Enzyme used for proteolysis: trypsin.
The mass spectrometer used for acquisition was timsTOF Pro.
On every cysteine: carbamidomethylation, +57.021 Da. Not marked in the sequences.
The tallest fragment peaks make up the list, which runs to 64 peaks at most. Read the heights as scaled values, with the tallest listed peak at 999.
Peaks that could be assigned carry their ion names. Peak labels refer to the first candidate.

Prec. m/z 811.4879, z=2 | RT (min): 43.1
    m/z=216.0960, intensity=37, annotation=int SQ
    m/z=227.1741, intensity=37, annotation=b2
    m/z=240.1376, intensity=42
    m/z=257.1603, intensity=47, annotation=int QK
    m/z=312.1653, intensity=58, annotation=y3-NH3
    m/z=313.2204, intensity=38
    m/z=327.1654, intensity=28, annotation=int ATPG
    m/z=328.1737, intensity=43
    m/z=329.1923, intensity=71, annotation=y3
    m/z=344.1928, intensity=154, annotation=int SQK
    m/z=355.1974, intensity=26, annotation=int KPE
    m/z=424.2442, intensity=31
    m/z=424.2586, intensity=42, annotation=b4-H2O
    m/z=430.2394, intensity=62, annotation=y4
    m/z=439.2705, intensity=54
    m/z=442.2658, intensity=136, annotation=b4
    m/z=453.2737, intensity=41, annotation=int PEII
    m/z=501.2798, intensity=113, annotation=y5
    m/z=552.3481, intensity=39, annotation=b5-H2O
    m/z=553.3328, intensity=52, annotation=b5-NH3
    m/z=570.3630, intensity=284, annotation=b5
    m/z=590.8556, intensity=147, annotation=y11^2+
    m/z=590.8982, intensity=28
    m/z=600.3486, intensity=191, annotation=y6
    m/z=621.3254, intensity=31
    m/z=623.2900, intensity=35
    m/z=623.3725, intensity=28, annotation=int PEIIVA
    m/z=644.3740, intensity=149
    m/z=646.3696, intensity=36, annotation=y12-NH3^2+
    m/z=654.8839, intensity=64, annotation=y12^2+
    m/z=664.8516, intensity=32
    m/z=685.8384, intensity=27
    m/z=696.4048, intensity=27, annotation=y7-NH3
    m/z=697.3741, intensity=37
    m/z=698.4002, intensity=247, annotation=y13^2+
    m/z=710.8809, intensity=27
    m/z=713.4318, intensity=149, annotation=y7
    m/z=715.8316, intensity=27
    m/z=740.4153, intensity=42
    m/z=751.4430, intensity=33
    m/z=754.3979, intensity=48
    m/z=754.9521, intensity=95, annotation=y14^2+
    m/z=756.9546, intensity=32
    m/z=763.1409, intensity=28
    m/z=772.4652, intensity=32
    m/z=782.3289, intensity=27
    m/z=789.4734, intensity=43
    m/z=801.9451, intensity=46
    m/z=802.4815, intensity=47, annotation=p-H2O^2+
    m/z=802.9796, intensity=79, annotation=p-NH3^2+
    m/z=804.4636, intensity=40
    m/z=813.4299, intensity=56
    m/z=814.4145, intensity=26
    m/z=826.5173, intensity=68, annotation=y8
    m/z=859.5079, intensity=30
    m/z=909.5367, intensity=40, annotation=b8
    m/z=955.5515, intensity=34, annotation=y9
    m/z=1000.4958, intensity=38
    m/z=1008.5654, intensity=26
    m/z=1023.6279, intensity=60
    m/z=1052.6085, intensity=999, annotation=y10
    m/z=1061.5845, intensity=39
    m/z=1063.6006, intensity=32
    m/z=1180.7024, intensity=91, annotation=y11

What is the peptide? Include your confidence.
LLSQKPEIIVATPGR [99%]